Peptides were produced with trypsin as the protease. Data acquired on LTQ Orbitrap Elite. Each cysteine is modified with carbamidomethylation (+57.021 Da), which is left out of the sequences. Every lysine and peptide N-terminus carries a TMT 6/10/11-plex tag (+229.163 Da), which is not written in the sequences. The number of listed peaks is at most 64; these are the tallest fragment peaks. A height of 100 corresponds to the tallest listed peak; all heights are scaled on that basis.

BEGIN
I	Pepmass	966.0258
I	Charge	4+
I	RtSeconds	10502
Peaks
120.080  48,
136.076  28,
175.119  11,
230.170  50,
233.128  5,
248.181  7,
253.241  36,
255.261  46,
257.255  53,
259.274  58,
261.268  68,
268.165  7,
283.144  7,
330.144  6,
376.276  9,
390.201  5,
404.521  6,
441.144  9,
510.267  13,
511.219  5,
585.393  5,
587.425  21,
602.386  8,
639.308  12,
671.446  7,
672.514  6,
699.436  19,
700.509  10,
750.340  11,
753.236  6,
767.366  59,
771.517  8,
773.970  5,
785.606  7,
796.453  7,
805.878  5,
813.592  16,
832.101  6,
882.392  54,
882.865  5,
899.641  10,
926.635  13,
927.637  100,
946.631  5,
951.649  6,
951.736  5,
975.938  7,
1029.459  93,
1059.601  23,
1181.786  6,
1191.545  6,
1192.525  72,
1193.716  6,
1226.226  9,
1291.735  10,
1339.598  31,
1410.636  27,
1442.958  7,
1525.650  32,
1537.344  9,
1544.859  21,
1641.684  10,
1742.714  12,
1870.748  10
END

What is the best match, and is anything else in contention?
KILNPPFKPAVVQTDDAFYFDQEFTSR [firm, 99%]

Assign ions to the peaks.
ion	m/z
b4	927.637
y8	1029.459
y9	1192.525
y6	767.366
y7	882.392
tag ion	230.170
imm F	120.080
y12	1525.650
y10	1339.598
imm Y	136.076
y11	1410.636
b1	587.425
internal-PPFK	699.436
b3	813.592
y4	510.267
y5	639.308
y6-NH3	750.340
y1	175.119
b2	700.509
a4	899.641
b16++	1226.226
internal-PFK	602.386
y16-H2O++	975.938
internal-PAV	268.165
a3	785.606
a2	672.514

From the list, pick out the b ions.
b1, b2, b3, b4 and b16.

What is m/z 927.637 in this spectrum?
Peak at m/z 927.637, assigned b4: the first 4 residues (KILN), charge 1+.

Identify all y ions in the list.
y1, y4, y5, y6, y7, y8, y9, y10, y11 and y12.